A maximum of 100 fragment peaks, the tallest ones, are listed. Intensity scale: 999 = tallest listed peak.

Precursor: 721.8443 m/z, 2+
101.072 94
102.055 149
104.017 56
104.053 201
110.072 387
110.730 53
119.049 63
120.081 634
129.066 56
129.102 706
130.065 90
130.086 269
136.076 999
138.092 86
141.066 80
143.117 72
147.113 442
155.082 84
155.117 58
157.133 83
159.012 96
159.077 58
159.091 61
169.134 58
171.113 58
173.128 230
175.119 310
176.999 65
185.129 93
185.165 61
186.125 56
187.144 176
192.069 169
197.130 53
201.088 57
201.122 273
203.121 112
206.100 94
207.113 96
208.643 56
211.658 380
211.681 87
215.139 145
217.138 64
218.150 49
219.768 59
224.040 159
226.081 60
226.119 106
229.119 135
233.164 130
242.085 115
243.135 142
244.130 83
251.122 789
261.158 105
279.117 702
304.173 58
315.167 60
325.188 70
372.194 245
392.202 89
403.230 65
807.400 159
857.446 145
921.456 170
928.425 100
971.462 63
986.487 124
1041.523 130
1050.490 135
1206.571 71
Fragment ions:
y1: 175.119
y3: 403.230
y7: 807.400
y8: 921.456
y9: 1050.490
b2: 279.117
b3: 392.202
y8-CH4SO: 857.446
y9-CH4SO: 986.487
a2: 251.122
Imm-E: 102.055
Imm-M: 104.053
Imm-F: 120.081
Peptide call: MFLENGSIM[+15.9949]EVR with an M+1 precursor
Match confidence: 99%
Competing matches: n/a
Elemental formula: C61H100N16O20S2
Calculated mass: 1440.6741 Da
Intensity explained: 31%
Backbone bonds with an ion: 6 of 11
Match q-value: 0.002
Protein match: Alanine racemase 1 (alr1, P10725)
Position in protein: 368-379
Organism: Bacillus subtilis
Measured neutral mass: 1441.674 Da (M+1 peak)

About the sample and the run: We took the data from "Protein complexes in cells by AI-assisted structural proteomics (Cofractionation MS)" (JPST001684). This sample is of Bacillus subtilis subsp. subtilis str. 168 origin. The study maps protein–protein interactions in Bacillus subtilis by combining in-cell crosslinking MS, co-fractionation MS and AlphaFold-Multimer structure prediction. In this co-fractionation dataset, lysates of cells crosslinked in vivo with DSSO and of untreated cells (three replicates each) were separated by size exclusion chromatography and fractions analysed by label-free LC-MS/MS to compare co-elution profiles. Recorded for this sample: strain: 168. Proteolysis: trypsin. For these measurements the instrument was Q Exactive.